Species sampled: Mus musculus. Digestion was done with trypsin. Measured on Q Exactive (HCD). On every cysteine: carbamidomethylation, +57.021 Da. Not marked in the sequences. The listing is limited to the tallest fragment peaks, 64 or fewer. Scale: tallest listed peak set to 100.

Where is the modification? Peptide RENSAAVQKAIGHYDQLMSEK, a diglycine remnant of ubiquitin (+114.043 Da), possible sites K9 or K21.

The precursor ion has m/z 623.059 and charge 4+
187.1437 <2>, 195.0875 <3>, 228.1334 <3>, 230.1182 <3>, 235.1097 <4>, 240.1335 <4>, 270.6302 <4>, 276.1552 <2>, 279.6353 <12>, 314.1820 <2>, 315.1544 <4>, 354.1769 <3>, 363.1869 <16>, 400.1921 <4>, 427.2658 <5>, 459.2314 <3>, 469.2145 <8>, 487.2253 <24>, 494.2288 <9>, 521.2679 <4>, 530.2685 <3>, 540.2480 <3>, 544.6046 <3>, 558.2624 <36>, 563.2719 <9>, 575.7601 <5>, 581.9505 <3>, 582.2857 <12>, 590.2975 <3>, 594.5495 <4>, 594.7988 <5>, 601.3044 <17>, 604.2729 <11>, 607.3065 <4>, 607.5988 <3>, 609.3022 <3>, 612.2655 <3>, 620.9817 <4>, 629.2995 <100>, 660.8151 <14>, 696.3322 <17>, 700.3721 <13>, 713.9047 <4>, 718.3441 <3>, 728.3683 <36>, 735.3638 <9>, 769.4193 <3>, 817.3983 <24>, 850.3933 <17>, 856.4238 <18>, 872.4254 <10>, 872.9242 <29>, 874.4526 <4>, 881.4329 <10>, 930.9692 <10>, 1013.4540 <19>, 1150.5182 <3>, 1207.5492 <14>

It is on K9, making the peptide RENSAAVQK(+114.04)AIGHYDQLMSEK. On the basis of y12^2 at 696.3322, y7 at 850.3933 and y8 at 1013.4540, the site that fits is K9, not K21.

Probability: 99%
Explained peaks: GH internal (195.0875), VQ internal (228.1334), b4-H2O^2 (235.1097), b5-H2O^2 (270.6302), y2 (276.1552), b5^2 (279.6353), K(+114.04)A internal (314.1820), b6^2 (315.1544), y3 (363.1869), b3 (400.1921), K(+114.04)AI internal (427.2658), a4 (459.2314), b4-H2O (469.2145), b4 (487.2253), y4 (494.2288), a5 (530.2685), b5-H2O (540.2480), b5 (558.2624), y9^2 (575.7601), a6 (601.3044), y10^2 (604.2729), y5 (607.3065), b6-NH3 (612.2655), y15^3 (620.9817), b6 (629.2995), y11^2 (660.8151), y12^2 (696.3322), a7 (700.3721), y6-NH3 (718.3441), b7 (728.3683), y6 (735.3638), y13^2 (817.3983), y7 (850.3933), b8 (856.4238), y14-H2O^2 (872.4254), y14-NH3^2 (872.9242), y14^2 (881.4329), y15^2 (930.9692), y8 (1013.4540), y9 (1150.5182), y10 (1207.5492)